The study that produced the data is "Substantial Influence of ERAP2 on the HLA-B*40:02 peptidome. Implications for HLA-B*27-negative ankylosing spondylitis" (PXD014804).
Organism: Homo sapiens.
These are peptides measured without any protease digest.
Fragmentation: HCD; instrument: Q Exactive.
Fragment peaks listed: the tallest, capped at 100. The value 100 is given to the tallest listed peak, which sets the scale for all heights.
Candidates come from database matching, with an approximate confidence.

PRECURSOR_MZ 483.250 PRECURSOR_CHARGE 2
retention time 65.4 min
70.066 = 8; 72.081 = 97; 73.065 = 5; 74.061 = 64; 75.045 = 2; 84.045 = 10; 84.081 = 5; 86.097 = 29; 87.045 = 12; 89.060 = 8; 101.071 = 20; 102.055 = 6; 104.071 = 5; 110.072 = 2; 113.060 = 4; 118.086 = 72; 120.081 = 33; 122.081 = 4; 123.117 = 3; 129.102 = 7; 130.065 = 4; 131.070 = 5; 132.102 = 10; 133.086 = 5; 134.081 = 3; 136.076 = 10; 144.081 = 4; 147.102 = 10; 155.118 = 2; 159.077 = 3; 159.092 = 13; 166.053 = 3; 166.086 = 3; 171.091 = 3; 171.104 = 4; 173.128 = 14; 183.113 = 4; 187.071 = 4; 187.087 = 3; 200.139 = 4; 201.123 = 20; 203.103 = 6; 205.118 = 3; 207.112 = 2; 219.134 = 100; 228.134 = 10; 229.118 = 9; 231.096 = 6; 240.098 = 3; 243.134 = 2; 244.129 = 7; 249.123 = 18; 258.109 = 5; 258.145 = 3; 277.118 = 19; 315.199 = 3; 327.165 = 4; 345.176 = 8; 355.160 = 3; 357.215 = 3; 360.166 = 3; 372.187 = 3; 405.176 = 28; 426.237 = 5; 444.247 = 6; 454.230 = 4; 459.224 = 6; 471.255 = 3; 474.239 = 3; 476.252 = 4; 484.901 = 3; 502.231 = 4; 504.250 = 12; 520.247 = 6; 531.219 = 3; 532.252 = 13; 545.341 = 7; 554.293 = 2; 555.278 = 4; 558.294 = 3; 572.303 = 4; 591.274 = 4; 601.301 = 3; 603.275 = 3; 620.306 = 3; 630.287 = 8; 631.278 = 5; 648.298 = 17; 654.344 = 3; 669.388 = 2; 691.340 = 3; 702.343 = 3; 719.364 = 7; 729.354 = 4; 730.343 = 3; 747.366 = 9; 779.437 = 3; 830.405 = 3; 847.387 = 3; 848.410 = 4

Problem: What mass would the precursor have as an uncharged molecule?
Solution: Mass (neutral) 964.485 Da, computed as (m/z − 1.00728) × 2.

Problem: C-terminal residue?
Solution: V (valine).

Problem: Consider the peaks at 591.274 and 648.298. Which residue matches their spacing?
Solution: Between the peaks lies a gap of 57.024, matching glycine (G), for which the residue mass is 57.021.

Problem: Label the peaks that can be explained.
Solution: 72.081 imm. V, 74.061 imm. T, 84.045 imm. E-H2O, 101.071 imm. Q, 102.055 imm. E, 118.086 y1, 120.081 imm. F, 200.139 internal-QV-CO, 201.123 y2-H2O, 219.134 y2, 228.134 internal-QV, 240.098 internal-EQ-H2O, 244.129 internal-VSG, 249.123 a2, 258.109 internal-EQ, 258.145 internal-GVT, 277.118 b2, 345.176 internal-SGVT, 357.215 y4-H2O, 372.187 internal-QVSG, 405.176 b3, 444.247 y5-H2O, 476.252 a4, 504.250 b4, 591.274 b5, 620.306 a6, 630.287 b6-H2O, 631.278 b6-NH3, 648.298 b6, 729.354 b7-H2O, 730.343 b7-NH3, 747.366 b7, 830.405 b8-H2O, 848.410 b8

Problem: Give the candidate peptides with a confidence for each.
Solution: {"FEQVSGVTV": "99%"}

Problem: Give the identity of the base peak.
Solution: The m/z 219.134 peak is y2, meaning the last 2 residues (TV), charge 1+.

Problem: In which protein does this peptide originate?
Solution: Hyccin (HYCC1, Q9BYI3), residues 454 to 462.

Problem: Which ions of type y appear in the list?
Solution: y1 and y2.